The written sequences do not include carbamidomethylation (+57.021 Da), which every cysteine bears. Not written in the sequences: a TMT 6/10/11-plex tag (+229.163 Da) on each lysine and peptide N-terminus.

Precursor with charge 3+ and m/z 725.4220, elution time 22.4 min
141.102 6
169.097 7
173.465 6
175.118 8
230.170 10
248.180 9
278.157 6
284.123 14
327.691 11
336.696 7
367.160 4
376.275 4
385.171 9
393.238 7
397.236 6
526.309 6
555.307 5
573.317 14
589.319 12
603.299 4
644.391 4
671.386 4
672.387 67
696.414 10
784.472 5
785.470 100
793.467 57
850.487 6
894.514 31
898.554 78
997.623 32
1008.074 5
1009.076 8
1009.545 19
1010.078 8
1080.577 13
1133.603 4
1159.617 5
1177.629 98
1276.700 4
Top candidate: QQSVILVPADTPGITIHR [very strong]
Modifications: only the fixed ones
Calculated monoisotopic mass: 2173.2422 Da
Error: +0.9 ppm
Intensity explained: 86%
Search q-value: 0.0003
Measured neutral mass: 2173.244 Da
Stretches of unproven order: Q1-S3, G13-I14, T15-H17
Annotation:
int(PA-28): 141.10
int(PA): 169.10
y1: 175.12
tag ion: 230.17
int(PAD): 284.12
int(PADT): 385.17
y7^2: 397.24
y4: 526.31
b3-18: 555.31
b3: 573.32
y11^2: 589.32
a4: 644.39
b4: 672.39
y6: 696.41
b5: 785.47
y7: 793.47
y8: 894.51
b6: 898.55
b7: 997.62
y9: 1009.55
y10: 1080.58
y11-18: 1159.62
y11: 1177.63
y12: 1276.70

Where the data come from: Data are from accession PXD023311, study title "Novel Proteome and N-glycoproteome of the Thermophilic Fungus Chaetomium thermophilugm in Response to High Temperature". The origin of the sample is Thermochaetoides thermophila. The sample: strain: CGMCC 3.17990; material: mycelium; medium: CCM medium; time: 3 days growth; temperature: 30, 50 and 55 °C mixed in one TMT set; fraction: 13. Digest: trypsin. Precursors were fragmented using HCD; instrument: Q Exactive Plus.